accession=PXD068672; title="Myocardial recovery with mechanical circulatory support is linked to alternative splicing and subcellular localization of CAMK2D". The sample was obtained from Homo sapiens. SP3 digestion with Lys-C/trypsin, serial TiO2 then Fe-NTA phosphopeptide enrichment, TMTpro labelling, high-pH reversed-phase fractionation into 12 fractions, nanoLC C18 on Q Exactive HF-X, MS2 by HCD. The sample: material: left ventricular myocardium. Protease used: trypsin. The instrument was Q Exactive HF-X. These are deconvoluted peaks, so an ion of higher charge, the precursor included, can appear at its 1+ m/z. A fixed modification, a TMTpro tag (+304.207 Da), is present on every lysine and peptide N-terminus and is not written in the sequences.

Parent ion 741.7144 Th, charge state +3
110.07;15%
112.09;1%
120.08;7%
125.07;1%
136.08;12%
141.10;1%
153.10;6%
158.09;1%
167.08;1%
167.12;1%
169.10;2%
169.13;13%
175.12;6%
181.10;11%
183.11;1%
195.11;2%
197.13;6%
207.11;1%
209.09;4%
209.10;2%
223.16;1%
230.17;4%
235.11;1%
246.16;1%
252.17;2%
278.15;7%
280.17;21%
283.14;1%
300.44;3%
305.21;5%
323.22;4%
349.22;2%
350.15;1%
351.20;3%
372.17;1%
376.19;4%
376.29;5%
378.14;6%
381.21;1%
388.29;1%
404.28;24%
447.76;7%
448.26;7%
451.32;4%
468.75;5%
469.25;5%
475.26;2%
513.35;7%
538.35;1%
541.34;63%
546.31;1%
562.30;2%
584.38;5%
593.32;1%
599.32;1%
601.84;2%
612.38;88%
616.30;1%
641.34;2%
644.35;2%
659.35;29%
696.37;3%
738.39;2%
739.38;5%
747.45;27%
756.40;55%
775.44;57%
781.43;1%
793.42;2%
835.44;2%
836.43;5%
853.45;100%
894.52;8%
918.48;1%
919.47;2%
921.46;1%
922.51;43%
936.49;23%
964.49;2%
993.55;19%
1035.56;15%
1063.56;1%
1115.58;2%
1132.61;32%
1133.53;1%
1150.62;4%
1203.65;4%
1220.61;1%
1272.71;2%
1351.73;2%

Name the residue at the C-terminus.
Arginine, i.e. R.

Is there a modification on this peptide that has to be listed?
Yes. Modification entry: phosphorylation on T9.

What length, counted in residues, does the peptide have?
It has 18 residues.

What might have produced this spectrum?
VHAYFAPVT[+79.9663]PPPSVGGSR - secure, 99%

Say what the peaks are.
175.12 (y1 +R), 376.19 (y4 +GGS), 475.26 (y5 +V), 562.30 (y6 +S), 659.35 (y7 +P), 756.40 (y8 +P), 853.45 (y9 +P), 1133.53 (y11 +VT[+79.9663]), 404.28 (b1 +V), 541.34 (b2 +H), 612.38 (b3 +A), 775.44 (b4 +Y), 922.51 (b5 +F), 993.55 (b6 +A), 158.09 (y1-NH3), 641.34 (y7-H2O), 738.39 (y8-H2O), 739.38 (y8-NH3), 835.44 (y9-H2O), 836.43 (y9-NH3), 936.49 (y10-H3PO4), 468.75 (y10-H3PO4++), 1035.56 (y11-H3PO4), 1132.61 (y12-H3PO4), 1203.65 (y13-H3PO4), 1272.71 (b9-H3PO4), 376.29 (a1), 513.35 (a2), 584.38 (a3), 747.45 (a4), 894.52 (a5), 141.10 (int AP-CO), 167.12 (int PP-CO), 169.10 (int AP), 169.13 (int PV-CO), 195.11 (int PP), 197.13 (int PV), 207.11 (int AY-CO), 209.10 (int HA), 235.11 (int AY), 372.17 (int HAY), 378.14 (int PVT[+79.9663]), 381.21 (int PPSV), 110.07 (H immonium), 112.09 (R-NH3 immonium), 120.08 (F immonium), 136.08 (Y immonium), 305.21 (tag ion), 469.25 (y10-H3PO4++ iso1)

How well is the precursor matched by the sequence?
The m/z calculates to 741.7143, so the error is +0.2 ppm.

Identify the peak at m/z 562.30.
That peak, m/z 562.30, is y6: the last 6 residues (SVGGSR), charge 1+.